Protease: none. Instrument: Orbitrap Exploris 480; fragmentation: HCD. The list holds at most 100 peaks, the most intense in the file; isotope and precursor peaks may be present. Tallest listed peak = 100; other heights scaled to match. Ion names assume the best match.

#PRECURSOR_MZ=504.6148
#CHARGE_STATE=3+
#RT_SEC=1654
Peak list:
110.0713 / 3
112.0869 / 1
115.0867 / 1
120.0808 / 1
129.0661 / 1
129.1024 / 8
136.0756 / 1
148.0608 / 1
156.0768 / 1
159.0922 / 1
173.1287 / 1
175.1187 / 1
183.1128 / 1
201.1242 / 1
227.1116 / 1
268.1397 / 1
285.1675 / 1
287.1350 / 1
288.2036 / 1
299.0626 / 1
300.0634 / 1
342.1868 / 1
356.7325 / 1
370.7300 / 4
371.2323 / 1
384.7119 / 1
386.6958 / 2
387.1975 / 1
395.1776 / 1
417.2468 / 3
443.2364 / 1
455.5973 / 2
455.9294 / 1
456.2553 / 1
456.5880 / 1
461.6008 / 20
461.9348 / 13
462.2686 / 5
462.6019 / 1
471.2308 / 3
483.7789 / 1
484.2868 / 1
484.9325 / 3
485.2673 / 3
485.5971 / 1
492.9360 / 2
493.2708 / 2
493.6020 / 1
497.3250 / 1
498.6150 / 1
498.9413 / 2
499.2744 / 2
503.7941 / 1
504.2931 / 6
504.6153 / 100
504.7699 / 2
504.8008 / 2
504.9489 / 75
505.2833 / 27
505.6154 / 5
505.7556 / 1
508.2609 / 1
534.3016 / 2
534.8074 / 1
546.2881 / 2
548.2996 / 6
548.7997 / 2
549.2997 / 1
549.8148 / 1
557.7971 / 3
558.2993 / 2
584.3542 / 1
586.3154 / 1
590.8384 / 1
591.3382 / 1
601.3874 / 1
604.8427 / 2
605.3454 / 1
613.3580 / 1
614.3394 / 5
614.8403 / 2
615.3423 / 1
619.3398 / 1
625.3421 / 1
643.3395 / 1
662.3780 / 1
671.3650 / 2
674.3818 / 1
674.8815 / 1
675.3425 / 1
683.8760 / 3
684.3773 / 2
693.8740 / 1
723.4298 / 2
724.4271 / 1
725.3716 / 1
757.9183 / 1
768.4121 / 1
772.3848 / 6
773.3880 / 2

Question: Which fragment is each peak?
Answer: {"112.0869": "R-NH3 immonium", "129.0661": "b2", "148.0608": "y1", "268.1397": "b3-NH3", "285.1675": "b3", "287.1350": "y2-NH3", "370.7300": "b7++", "371.2323": "b7++ M+1", "386.6958": "y6++", "387.1975": "y6++ M+1", "417.2468": "y3", "483.7789": "b9++", "497.3250": "b5", "498.6150": "prec-H2O+++", "498.9413": "prec-NH3+++", "499.2744": "prec-NH3+++ M+1", "504.6153": "prec+++", "504.9489": "prec+++ M+1", "505.2833": "prec+++ M+2", "505.6154": "prec+++ M+3", "508.2609": "y8++", "546.2881": "y4", "548.2996": "b10++", "548.7997": "b10++ M+1", "549.2997": "b10++ M+2", "557.7971": "y9++", "558.2993": "y9++ M+1", "584.3542": "b6", "604.8427": "b11++", "605.3454": "b11++ M+1", "614.3394": "y10++", "614.8403": "y10++ M+1", "615.3423": "y10++ M+2", "674.3818": "b12-NH3++", "674.8815": "b12-NH3++ M+1", "683.8760": "y11-NH3++", "684.3773": "y11-NH3++ M+1", "723.4298": "b7-NH3", "724.4271": "b7-NH3 M+1", "772.3848": "y6", "773.3880": "y6 M+1"}

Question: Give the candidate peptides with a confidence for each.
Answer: GARIVSRPEELRE, probability 99%

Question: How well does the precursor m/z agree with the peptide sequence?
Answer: We calculate m/z 504.6145, so the error is +0.6 ppm.

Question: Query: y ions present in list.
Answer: y1, y3, y4, y6, y8, y9 and y10.

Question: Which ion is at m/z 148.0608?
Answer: Identity of m/z 148.0608: y1 - the last residue (E), charge 1+.

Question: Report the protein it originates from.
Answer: T-complex protein 1 subunit gamma (CCT3, P49368, Homo sapiens), residues 328 to 340.